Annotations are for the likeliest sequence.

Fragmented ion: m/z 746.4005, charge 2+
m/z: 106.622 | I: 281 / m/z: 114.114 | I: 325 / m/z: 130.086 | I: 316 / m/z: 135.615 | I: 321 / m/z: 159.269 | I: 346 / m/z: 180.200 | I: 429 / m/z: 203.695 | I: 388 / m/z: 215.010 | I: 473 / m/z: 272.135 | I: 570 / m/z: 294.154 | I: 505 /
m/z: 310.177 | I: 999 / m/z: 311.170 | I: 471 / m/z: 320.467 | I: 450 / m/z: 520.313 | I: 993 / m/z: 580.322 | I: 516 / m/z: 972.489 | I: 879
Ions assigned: 130.086 [y1-NH3] | 294.154 [b3] | 310.177 [y2] | 520.313 [y4] | 972.489 [b9]
Call: VGHALHELDPLYK - fairly confident, 90%
PTMs: none; Explained intensity: 45%; Bonds covered: 3 of 12; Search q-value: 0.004; Precursor neutral mass: 1490.786 Da; Residues whose order the peaks leave open: V1-H3, A4-D9, P10-L11, Y12-K13

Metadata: This sample is of Arabidopsis thaliana origin. Proteolytic enzyme: trypsin. Fragment spectra were generated by HCD and measured on Orbitrap Eclipse.